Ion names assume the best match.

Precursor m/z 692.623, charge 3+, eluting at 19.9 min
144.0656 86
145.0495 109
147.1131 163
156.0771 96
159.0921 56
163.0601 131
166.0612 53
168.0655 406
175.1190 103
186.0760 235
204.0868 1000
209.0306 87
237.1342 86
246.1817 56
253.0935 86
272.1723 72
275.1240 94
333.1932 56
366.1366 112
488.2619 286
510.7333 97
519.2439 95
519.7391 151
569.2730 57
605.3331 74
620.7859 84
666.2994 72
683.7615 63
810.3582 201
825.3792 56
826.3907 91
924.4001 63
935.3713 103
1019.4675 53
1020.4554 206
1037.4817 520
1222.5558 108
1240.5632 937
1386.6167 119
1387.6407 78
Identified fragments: 175.1190 (y1 +R) | 272.1723 (y2 +P) | 666.2994 (y5 +C[Carbamidomethyl]SF) | 810.3582 (y7 +GS) | 924.4001 (y8 +N) | 488.2619 (y4-H2O) | 144.0656 (oxonium HexNAc fragment) | 168.0655 (oxonium HexNAc-2H2O) | 186.0760 (oxonium HexNAc-H2O) | 204.0868 (oxonium HexNAc) | 366.1366 (oxonium HexHexNAc) | 519.2439 (Y0²⁺) | 620.7859 (Y1²⁺) | 1037.4817 (Y0) | 1240.5632 (Y1) | 1386.6167 (Y1+Fuc)
Sequence: IN[Glycan:HexNAc2Hex3Fuc1]GSC[Carbamidomethyl]SFPR
Estimated probability: 90%
Modified residues: an N-glycan of composition HexNAc2Hex3Fuc1 on N2 and carbamidomethylation on C5
Share of listed intensity explained: 67%
Order not shown by the fragments: G3-S4, C5-F7

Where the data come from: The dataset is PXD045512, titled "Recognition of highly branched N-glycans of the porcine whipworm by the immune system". The sample analysed here came from Trichuris suis. Peptides were generated by digestion with trypsin. Measurements were performed with Q Exactive as the instrument.